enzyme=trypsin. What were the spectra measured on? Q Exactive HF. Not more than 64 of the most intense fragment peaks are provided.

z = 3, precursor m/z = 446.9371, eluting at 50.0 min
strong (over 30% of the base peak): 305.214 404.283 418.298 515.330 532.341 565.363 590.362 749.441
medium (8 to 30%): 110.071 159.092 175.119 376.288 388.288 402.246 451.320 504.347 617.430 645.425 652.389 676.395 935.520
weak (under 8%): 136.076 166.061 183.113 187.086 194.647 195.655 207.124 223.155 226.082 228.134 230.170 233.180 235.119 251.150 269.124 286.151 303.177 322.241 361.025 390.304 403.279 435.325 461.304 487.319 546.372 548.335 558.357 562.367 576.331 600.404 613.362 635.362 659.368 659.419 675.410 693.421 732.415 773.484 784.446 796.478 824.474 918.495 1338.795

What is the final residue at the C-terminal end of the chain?
It is arginine (R).

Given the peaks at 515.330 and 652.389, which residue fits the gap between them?
Taking the difference yields 137.059, in agreement with histidine (H), residue mass 137.059.

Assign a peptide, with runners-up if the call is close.
[TMTpro]-VWPHLVQR
How sure: near certain
Alternative assignments: -

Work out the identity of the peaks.
Imm-H: 110.07
Imm-W: 159.09
y1+: 175.12
y2-NH3+: 286.15
y2+: 303.18
intact tag: 305.21
a1+: 376.29
y3+: 402.25
b1+: 404.28
y4+: 515.33
a2+: 562.37
b2+: 590.36
y5-NH3+: 635.36
y5+: 652.39
a3+: 659.42
y6-NH3+: 732.42
y6+: 749.44
a4+: 796.48
b4+: 824.47
y7-NH3+: 918.50
y7+: 935.52
precursor+: 1338.80

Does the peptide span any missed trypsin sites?
Zero missed sites.

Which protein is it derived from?
FAD-dependent oxidoreductase domain-containing protein 1 (Foxred1, A6JYJ8), residues 388 to 395.

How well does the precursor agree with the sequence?
The theoretical m/z is 446.9370, which gives an error of +0.1 ppm.